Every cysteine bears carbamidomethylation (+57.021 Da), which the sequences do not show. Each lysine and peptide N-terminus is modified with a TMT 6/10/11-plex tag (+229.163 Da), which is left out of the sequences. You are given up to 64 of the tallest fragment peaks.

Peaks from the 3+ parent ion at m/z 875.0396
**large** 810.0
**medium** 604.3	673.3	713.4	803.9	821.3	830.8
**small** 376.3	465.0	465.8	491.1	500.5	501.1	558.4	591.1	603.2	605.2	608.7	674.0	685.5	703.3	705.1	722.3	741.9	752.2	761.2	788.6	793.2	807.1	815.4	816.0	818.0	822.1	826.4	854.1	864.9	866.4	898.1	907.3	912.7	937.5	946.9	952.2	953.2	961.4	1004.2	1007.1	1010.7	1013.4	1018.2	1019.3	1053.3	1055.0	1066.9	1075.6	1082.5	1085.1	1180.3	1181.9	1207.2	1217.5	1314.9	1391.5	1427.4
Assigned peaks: [(376.3, "y(1)"), (604.3, "y(3)"), (866.4, "y(5)"), (1013.4, "y(6)"), (722.3, "b(11)++"), (1066.9, "b(16)++"), (1082.5, "y(7)-H3PO4"), (907.3, "y(13)-H3PO4++"), (608.7, "b(10)-H3PO4++"), (673.3, "b(11)-H3PO4++"), (830.8, "b(13)-H3PO4++"), (961.4, "b(15)-H3PO4++"), (1018.2, "b(16)-H3PO4++"), (1075.6, "b(17)-H3PO4++"), (713.4, "b(5) or b(11)-H2O++"), (605.2, "y(3) iso1")]
Match: ATSSHFS[+79.9663]ASEES[+79.9663]M[+15.9949]DFLDK
Certainty: 50%
Runners-up: ATSS[+79.9663]HFSASEES[+79.9663]M[+15.9949]DFLDK, probability 15%; ATS[+79.9663]SHFSASEES[+79.9663]M[+15.9949]DFLDK, probability 15%; ATSSHFSAS[+79.9663]EES[+79.9663]M[+15.9949]DFLDK, probability 10%
Taxon: Homo sapiens
Neutral mass: 2622.097 Da

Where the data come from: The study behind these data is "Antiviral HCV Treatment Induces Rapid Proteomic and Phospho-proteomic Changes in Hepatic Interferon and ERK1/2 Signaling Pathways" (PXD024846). Derived from Homo sapiens. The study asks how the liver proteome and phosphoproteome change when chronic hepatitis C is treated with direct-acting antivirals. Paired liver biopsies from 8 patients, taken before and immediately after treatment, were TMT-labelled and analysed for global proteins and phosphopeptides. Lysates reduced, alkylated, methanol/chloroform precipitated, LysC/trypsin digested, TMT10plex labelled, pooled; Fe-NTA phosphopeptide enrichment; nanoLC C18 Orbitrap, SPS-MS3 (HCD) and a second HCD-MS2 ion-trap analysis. The sample: material: liver biopsy; clinical group: chronic hepatitis C virus infection; treatment: before and after direct-acting antiviral therapy mixed in TMT plex. Data were collected on Orbitrap Fusion. Fragment tolerance: 0.5 m/z.